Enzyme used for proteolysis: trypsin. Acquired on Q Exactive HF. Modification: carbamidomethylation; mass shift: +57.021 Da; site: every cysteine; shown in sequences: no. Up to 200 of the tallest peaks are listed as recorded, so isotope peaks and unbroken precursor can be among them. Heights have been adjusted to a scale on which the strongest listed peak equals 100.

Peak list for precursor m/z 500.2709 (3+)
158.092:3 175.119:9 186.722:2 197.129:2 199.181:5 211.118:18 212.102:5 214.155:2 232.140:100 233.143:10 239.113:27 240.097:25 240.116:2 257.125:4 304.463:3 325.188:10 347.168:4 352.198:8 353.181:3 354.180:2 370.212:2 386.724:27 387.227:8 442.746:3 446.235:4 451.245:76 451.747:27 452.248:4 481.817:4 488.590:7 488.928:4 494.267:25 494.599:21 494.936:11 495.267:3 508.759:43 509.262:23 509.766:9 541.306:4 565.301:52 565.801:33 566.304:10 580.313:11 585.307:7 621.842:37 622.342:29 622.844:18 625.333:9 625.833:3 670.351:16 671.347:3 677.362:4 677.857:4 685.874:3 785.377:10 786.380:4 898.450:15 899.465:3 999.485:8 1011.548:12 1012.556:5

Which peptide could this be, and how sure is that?
QQIIEEGVRVDGR (confidence 99%)

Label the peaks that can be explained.
158.092  y1-17
175.119  y1
232.140  y2
233.143  y2 13C
239.113  b2-18
240.097  b2-17
240.116  b2-18 13C
257.125  b2
347.168  y3
352.198  b3-18
353.181  b3-17
370.212  b3
446.235  y4
494.267  prec-18^3+
494.599  prec-18^3+ 13C
494.936  prec-18^3+ 13C2
495.267  prec-18^3+ 13C3
508.759  y9^2+
509.262  y9^2+ 13C
509.766  y9^2+ 13C2
565.301  y10^2+
565.801  y10^2+ 13C
566.304  y10^2+ 13C2
585.307  y5-17
621.842  y11^2+
622.342  y11^2+ 13C
622.844  y11^2+ 13C2
625.333  b11-18^2+
625.833  b11-18^2+ 13C
677.362  y12-17^2+
685.874  y12^2+
999.485  y9-17

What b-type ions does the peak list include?
b2 and b3.

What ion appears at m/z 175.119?
The annotation at m/z 175.119 is y1, which stands for the last residue (R), charge 1+.